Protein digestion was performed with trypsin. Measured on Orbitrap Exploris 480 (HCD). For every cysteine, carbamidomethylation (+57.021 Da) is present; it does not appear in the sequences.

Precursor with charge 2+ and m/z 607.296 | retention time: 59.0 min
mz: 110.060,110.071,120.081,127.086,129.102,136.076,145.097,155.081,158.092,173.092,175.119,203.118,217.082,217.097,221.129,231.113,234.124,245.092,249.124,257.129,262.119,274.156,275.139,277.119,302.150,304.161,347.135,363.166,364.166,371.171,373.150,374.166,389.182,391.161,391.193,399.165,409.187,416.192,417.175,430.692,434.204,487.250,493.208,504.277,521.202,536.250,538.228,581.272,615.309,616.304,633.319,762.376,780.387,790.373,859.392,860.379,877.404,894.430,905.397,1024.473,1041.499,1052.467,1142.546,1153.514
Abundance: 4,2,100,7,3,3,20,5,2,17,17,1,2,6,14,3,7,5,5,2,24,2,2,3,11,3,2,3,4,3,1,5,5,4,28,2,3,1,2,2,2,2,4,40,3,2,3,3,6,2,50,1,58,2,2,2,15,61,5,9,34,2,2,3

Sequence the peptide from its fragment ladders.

Precursor: m/z 607.296; charge: 2+; neutral mass: 1212.577 Da.

Reading from the C-terminal end, the y series starts at water plus a proton (19.018):
y1 175.119: +156.101 = R
y2 304.161: +129.042 = E
y3 391.193: +87.032 = S
y4 504.277: +113.084 = L/I
y5 633.319: +129.042 = E
y6 780.387: +147.068 = F
y7 894.430: +114.043 = N
y8 1041.499: +147.069 = F
y9 1142.546: +101.047 = T
MH+ minus the last y ion: 71.04 = A

The b ladder begins at 1.007 (a proton) and is read from the N-terminus:
b2 173.092: +172.085 = a gap that could be A + T
b4 434.204: +261.112 = a gap that could be F + N
b5 581.272: +147.068 = F

So the match is ATFNFEISER, and its mass works out to 1212.578 Da. The mass differences alone cannot distinguish L from I.

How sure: confident
Assigned peaks:
m/z 120.08: imm F
m/z 145.10: a2
m/z 155.08: b2-H2O
m/z 158.09: y1-NH3
m/z 173.09: b2
m/z 175.12: y1
m/z 217.08: internal SE
m/z 221.13: internal TF-CO
m/z 231.11: internal TF-H2O
m/z 234.12: internal FN-CO
m/z 249.12: internal TF
m/z 262.12: internal FN
m/z 277.12: internal FE
m/z 302.15: b3-H2O
m/z 304.16: y2
m/z 363.17: internal TFN
m/z 373.15: internal NFE-H2O
m/z 374.17: y3-NH3
m/z 391.16: internal NFE
m/z 391.19: y3
m/z 409.19: internal FNF
m/z 416.19: b4-H2O
m/z 417.18: b4-NH3
m/z 434.20: b4
m/z 487.25: y4-NH3
m/z 504.28: y4
m/z 538.23: internal FNFE
m/z 581.27: b5
m/z 615.31: y5-H2O
m/z 633.32: y5
m/z 762.38: y6-H2O
m/z 780.39: y6
m/z 877.40: y7-NH3
m/z 894.43: y7
m/z 1024.47: y8-NH3
m/z 1041.50: y8
m/z 1142.55: y9